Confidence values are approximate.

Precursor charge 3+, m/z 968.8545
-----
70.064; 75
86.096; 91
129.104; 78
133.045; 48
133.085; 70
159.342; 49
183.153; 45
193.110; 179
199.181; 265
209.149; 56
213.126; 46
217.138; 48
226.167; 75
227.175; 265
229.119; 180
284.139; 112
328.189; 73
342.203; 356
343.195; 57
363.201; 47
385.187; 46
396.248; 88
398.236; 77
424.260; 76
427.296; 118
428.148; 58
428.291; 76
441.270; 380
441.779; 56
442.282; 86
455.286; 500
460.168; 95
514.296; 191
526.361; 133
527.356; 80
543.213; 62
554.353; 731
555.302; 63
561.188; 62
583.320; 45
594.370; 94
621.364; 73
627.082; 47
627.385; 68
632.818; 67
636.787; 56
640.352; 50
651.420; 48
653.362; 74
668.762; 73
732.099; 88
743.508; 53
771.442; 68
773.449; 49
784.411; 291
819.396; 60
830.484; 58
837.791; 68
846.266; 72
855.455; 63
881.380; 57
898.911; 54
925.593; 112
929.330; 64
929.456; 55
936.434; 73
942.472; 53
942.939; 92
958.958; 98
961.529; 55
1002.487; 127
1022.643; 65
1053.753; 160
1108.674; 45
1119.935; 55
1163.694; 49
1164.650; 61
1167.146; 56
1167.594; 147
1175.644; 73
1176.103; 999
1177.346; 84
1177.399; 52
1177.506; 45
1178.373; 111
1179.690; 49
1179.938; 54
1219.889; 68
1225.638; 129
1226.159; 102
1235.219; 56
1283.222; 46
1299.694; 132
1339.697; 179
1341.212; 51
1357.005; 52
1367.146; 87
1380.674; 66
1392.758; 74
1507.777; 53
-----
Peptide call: IIDLVPWEDGSTHVYASPAILLPIER
Certainty: 90%
Modifications: none
Formula: C135H210N32O39
Share of listed intensity explained: 44%
Species: Equus caballus
Labelled peaks:
Imm-P 70.064
Imm-L/I 86.096
a2 199.181
b2 227.175
DLV internal 328.189
b3 342.203
IDLV internal 441.270
b4 455.286
y4 514.296
a5 526.361
b5 554.353
y5 627.385
b17++ 942.472
y10 1108.674
y21-NH3++ 1167.594
y21++ 1176.103
y11 1179.690
y22++ 1225.638
y24++ 1339.697

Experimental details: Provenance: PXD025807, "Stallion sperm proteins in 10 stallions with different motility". Sample species: Equus caballus. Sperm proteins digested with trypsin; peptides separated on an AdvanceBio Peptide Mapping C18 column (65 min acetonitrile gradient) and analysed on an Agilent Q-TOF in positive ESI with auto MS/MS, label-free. Experimental condition: material: spermatozoa; method: reversed-phase UHPLC, positive ESI, Q-TOF, auto MS/MS, label-free. Proteins were digested with trypsin. Note that fragmentation was by CID.